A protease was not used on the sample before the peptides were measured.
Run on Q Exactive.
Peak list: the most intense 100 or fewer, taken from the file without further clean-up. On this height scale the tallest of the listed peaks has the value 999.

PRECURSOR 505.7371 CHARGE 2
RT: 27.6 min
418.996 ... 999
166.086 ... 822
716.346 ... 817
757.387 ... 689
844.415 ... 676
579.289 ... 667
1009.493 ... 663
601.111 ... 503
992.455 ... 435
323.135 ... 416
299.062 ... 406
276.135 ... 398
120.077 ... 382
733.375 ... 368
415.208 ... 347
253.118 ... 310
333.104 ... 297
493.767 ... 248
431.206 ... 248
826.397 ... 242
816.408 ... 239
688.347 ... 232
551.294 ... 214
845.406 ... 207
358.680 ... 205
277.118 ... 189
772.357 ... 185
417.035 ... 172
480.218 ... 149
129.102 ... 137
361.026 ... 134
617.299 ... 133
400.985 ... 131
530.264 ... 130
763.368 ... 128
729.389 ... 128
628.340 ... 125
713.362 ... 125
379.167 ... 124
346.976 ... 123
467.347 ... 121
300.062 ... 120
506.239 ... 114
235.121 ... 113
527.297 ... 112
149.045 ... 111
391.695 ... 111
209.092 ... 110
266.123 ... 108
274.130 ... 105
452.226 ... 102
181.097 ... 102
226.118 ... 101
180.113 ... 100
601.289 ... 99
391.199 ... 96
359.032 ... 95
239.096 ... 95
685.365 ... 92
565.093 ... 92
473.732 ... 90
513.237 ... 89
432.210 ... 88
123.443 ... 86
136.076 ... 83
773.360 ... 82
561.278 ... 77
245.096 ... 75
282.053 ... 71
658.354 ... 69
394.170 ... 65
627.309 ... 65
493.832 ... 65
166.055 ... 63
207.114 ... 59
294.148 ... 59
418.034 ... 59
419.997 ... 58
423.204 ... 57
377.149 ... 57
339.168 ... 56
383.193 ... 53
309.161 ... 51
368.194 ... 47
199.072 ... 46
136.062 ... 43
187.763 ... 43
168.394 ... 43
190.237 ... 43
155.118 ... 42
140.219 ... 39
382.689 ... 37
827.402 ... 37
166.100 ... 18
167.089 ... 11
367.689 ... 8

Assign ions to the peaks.
mz,ion
166.086,y1
167.089,y1 iso1
181.097,a2
209.092,b2
276.135,y2-18
277.118,y2-17
294.148,y2
309.161,y5^2
323.135,b3
377.149,b4-17
394.170,b4
423.204,b8^2
431.206,y3
432.210,y3 iso1
513.237,y4-17
530.264,y4
617.299,y5
688.347,y6
845.406,b8

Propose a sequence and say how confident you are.
(pyro)-QPNASVHQF
Probability: 90%
Probable second peptide in the scan: TPRATTESF (2+), giving y2 253.118, b5 527.297, b6 628.340, b7 757.387, b8 844.415